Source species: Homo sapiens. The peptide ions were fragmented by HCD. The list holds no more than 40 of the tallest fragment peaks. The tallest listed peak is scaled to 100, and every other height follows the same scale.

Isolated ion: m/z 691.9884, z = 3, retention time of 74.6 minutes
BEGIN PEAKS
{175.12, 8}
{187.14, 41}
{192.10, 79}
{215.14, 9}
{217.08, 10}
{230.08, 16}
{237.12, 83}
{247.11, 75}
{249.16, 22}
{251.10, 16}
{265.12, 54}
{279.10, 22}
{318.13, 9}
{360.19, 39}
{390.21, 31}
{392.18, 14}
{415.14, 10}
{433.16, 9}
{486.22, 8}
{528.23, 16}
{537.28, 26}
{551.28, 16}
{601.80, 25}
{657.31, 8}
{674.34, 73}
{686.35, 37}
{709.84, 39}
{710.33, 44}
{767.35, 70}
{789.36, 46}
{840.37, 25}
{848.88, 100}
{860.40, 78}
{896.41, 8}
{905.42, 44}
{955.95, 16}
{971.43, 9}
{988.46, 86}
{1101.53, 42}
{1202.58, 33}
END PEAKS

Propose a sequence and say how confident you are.
YTIYDSETLQADHFNTR, 99%

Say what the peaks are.
y1 +R (175.12), y3 +NT (390.21), y4 +F (537.28), y5 +H (674.34), y6 +D (789.36), y7 +A (860.40), y8 +Q (988.46), y9 +L (1101.53), y9++ (551.28), y10 +T (1202.58), y10++ (601.80), y12++ +SE (709.84), y13++ +D (767.35), y14++ +Y (848.88), y15++ +I (905.42), y16++ +T (955.95), b2 +YT (265.12), y5-NH3 (657.31), y8-NH3 (971.43), y8-NH3++ (486.22), y14-NH3++ (840.37), y15-H2O++ (896.41), b2-H2O (247.11), b3-H2O (360.19), a2 (237.12), TI-CO internal (187.14), TI internal (215.14), SE internal (217.08), YD-CO internal (251.10), YD internal (279.10), SET internal (318.13), IYD internal (392.18), DSET internal (433.16), y12++ isotope (710.33)

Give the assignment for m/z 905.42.
m/z 905.42 is due to y15++, that is, the last 15 residues (IYDSETLQADHFNTR), charge 2+.

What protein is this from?
Disco-interacting protein 2 homolog B (DIP2B, Q9P265), residues 1405 to 1421.

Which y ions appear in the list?
y1, y3, y4, y5, y6, y7, y8, y9, y10, y12, y13, y14, y15 and y16.